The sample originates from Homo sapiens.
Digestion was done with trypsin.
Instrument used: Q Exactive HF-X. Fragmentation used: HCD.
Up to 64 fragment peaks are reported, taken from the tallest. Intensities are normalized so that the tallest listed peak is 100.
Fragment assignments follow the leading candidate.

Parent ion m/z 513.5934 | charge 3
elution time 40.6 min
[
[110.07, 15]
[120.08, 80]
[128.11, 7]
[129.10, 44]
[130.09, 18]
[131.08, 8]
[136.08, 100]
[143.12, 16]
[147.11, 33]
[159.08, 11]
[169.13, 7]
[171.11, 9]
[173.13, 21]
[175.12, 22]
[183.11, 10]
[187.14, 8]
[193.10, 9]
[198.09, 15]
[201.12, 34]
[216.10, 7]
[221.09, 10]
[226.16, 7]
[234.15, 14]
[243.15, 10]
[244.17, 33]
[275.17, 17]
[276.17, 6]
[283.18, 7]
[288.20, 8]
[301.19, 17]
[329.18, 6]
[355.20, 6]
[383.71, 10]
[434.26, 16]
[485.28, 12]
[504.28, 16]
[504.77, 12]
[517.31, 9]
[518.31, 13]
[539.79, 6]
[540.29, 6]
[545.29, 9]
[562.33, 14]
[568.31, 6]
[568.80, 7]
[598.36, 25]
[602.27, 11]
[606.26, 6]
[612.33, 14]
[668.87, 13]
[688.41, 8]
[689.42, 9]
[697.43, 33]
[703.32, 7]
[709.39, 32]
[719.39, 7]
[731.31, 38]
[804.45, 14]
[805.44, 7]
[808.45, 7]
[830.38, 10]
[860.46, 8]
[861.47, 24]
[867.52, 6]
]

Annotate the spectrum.
147.11 -> y1 +K | 234.15 -> y2 +S | 434.26 -> y4 +SL | 562.33 -> y5 +Q | 709.39 -> y6 +F | 355.20 -> y6^2 | 808.45 -> y7 +V | 602.27 -> b5 | 731.31 -> b6 +E | 830.38 -> b7 +V | 129.10 -> y1-H2O | 130.09 -> y1-NH3 | 545.29 -> y5-NH3 | 703.32 -> a6 | 120.08 -> Imm-F

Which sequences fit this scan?
#1 MRQGEEVFQSLSK - 99%
Looks chimeric with: GTGIVSAPVPK/2 at m/z 513.30, with 159.08 -> b2 | 216.10 -> b3 | 244.17 -> y2 | 329.18 -> b4 | 598.36 -> y6 | 697.43 -> y7